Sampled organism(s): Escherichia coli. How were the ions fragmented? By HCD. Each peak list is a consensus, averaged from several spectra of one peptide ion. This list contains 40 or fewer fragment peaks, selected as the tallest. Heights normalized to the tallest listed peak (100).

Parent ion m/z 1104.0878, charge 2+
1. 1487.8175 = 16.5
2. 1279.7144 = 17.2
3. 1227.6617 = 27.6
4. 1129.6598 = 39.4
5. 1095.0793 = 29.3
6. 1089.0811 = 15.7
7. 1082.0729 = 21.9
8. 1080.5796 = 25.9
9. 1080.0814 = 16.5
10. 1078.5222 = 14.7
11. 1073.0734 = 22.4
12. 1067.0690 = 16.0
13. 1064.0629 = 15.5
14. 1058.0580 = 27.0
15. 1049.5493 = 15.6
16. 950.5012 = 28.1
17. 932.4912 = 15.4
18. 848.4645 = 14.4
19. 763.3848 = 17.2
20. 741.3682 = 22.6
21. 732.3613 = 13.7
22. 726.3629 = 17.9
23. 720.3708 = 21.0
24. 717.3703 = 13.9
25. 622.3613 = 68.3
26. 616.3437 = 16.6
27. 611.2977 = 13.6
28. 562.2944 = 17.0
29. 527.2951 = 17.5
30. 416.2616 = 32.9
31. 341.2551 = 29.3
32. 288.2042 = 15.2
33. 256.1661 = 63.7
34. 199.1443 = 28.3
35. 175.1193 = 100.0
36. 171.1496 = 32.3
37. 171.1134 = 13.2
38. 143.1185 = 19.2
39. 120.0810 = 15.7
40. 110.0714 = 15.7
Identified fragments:
143.1185 → int(GI-28)
171.1134 → int(GI)
171.1496 → a2
175.1193 → y1
199.1443 → b2
256.1661 → b3
288.2042 → y2
416.2616 → y3
527.2951 → y4-18
616.3437 → y5
720.3708 → b7
1078.5222 → b11
1095.0793 → parent-18^2
1129.6598 → y10
1227.6617 → y11-17
1487.8175 → y14
What it could be:
  VVGIVVDGVSDVLSLTAEQIR and a potassium ion in place of a proton (+37.956 Da), position not fixed by the fragments (90%)
From protein: Chemotaxis protein CheW (cheW, P0A964)
Location: 97-117